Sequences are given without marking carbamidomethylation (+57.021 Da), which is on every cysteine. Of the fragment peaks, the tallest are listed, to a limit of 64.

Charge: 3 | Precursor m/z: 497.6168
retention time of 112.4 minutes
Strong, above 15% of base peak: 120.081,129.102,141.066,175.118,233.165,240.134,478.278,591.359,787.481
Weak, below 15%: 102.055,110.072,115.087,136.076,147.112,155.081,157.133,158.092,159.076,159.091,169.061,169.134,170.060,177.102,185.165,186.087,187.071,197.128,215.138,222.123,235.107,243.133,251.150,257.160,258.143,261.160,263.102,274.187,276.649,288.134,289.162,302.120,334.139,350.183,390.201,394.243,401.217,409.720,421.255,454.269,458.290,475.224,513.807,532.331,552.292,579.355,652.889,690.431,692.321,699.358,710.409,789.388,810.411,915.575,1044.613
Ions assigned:
y1 +R: 175.12
y2 +V: 274.19
y3 +F: 421.26
y4 +G: 478.28
y5 +L: 591.36
y6 +V: 690.43
y7 +P: 787.48
y7++: 394.24
y8 +K: 915.58
y8++: 458.29
y9 +E: 1044.61
y10++ +L: 579.36
y11++ +F: 652.89
y12++ +N(deam): 710.41
b2 +AN(deam): 187.07
b3 +F: 334.14
y1-NH3: 158.09
y2-NH3: 257.16
y9-H2O++: 513.81
b2-H2O: 169.06
a2: 159.08
internal-PV-CO: 169.13
internal-PV: 197.13
internal-LE-CO: 215.14
internal-FL-CO: 233.17
internal-N(deam)F-CO: 235.11
internal-EK-H2O: 240.13
internal-LE: 243.13
internal-EK: 258.14
internal-FL: 261.16
internal-N(deam)F: 263.10
internal-FLE: 390.20
E immonium: 102.06
F immonium: 120.08
Call: AN(deam)FLEKPVLGFVR
Confidence: 0.98
Mods: deamidation on N2
Theoretical neutral mass: 1489.8293 Da
Explained intensity: 71%
Bond coverage: 12 of 12
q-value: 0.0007
Species: Mus musculus
Observed mass: 1489.829 Da
Residues the ladder does not order: none

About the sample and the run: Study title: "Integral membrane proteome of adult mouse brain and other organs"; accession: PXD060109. Species of origin: Mus musculus. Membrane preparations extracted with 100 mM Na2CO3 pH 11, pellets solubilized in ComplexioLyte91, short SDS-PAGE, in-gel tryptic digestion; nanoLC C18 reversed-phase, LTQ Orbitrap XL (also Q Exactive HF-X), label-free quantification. Sample conditions: genotype: wild type; material: spleen; extract: integral membrane fraction (carbonate-extracted); time: adult. Proteolytic enzyme: trypsin.